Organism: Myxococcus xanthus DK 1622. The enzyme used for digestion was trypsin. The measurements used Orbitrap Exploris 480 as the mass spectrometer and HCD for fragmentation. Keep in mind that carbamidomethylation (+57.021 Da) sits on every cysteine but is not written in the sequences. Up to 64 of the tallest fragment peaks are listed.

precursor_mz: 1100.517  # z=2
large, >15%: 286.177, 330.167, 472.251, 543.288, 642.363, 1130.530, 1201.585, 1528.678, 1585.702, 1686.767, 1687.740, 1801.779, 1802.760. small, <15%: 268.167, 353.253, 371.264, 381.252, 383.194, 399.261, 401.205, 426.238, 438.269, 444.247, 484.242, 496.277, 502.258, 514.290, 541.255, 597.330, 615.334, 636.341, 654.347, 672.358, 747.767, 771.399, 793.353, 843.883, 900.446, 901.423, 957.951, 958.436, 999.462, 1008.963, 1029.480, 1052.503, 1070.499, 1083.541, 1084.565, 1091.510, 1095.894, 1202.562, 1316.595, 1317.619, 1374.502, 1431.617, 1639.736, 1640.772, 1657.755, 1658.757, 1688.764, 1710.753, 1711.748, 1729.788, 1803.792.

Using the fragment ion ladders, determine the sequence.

Precursor m/z 1100.517, charge 2+, neutral mass 2199.019 Da.

y ions, from the C-terminus, starting at water plus a proton (19.018):
y? 472.251: +453.233 = unidentified residues
y? 543.288: +71.037 = A
y? 642.363: +99.075 = V
y? 771.399: +129.036 = E
y? 900.446: +129.047 = E
y? 1029.480: +129.034 = E
y? 1130.530: +101.050 = T
y? 1201.585: +71.055 = A
y? 1316.595: +115.010 = D
y? 1431.617: +115.022 = D
y? 1528.678: +97.061 = P
y? 1585.702: +57.024 = G
y? 1686.767: +101.065 = T
y? 1801.779: +115.012 = D
Between the last y ion and the whole peptide (MH+): 398.25 = unidentified residues

b ladder, starting at 1.007 for a proton, read from the N-terminus:
b? 286.177: +285.170 = unidentified residues
b? 399.261: +113.084 = L/I
b? 514.290: +115.029 = D
b? 615.334: +101.044 = T
b? 672.358: +57.024 = G
b? 999.462: +327.104 = unidentified residues
b? 1070.499: +71.037 = A
b? 1657.755: +587.256 = unidentified residues

Together the steps give <285.170>LDTGPDDATEEEVA<453.233>, with each open stretch written as its mass. Leu and Ile weigh the same, so both are written L.

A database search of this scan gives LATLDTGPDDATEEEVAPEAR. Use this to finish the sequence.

LAT weighs 285.169, for the gap of 285.170.
PEAR weighs 453.234, for the gap of 453.233.
Peptide mass: 2199.018 Da (calculated).

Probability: 0.99
Matched peaks: 472.251 (y4+) | 543.288 (y5+) | 642.363 (y6+) | 771.399 (y7+) | 900.446 (y8+) | 1029.480 (y9+) | 1130.530 (y10+) | 1201.585 (y11+) | 1316.595 (y12+) | 1431.617 (y13+) | 1528.678 (y14+) | 1585.702 (y15+) | 793.353 (y15++) | 1686.767 (y16+) | 843.883 (y16++) | 1801.779 (y17+) | 286.177 (b3+) | 399.261 (b4+) | 514.290 (b5+) | 615.334 (b6+) | 672.358 (b7+) | 999.462 (b10+) | 1070.499 (b11+) | 1657.755 (b16+) | 268.167 (b3-H2O+) | 381.252 (b4-H2O+) | 496.277 (b5-H2O+) | 597.330 (b6-H2O+) | 654.347 (b7-H2O+) | 1052.503 (b11-H2O+) | 1639.736 (b16-H2O+) | 1710.753 (b17-H2O+) | 371.264 (a4+) | 1091.510 (p-H2O++) | 330.167 (TLD internal) | 401.205 (ATLD internal) | 1658.757 (b16+ M+1) | 1711.748 (b17-H2O+ M+1)